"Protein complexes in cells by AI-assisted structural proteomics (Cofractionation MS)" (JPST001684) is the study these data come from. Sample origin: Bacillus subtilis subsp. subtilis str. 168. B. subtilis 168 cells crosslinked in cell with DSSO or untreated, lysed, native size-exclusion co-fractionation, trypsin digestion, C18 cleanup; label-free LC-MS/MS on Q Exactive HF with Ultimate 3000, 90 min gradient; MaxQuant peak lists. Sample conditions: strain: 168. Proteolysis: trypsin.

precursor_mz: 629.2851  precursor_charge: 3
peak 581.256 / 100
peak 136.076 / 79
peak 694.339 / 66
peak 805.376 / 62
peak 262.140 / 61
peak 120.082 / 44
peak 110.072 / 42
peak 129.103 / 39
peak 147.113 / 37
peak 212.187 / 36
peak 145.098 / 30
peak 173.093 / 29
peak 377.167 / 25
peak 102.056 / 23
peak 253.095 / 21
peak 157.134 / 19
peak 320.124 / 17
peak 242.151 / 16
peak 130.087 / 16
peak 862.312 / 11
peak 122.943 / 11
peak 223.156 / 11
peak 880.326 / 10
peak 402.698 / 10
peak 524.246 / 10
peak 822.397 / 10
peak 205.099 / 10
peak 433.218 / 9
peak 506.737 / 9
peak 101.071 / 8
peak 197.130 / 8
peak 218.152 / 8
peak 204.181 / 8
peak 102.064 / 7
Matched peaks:
m/z 101.071: Imm-Q
m/z 102.056: Imm-E
m/z 120.082: Imm-F
m/z 129.103: y1-H2O
m/z 130.087: y1-NH3
m/z 136.076: Imm-Y
m/z 145.098: a2
m/z 147.113: y1
m/z 173.093: b2
m/z 205.099: int GF
m/z 242.151: int IQ
m/z 262.140: y2
m/z 320.124: int GFD
m/z 377.167: y3
m/z 402.698: y7-H2O^2+
m/z 581.256: y5
m/z 694.339: y6
m/z 805.376: y7-NH3
m/z 822.397: y7
m/z 862.312: b8-H2O
m/z 880.326: b8
Match: TAENDGYEAIQLGFDDK
Match confidence: 0.99
Monoisotopic mass: 1884.8378 Da | Precursor mass error: -2.3 ppm | Source protein: Large ribosomal subunit protein uL3 (rplC, P42920) | Species: Bacillus subtilis | Neutral mass: 1884.833 Da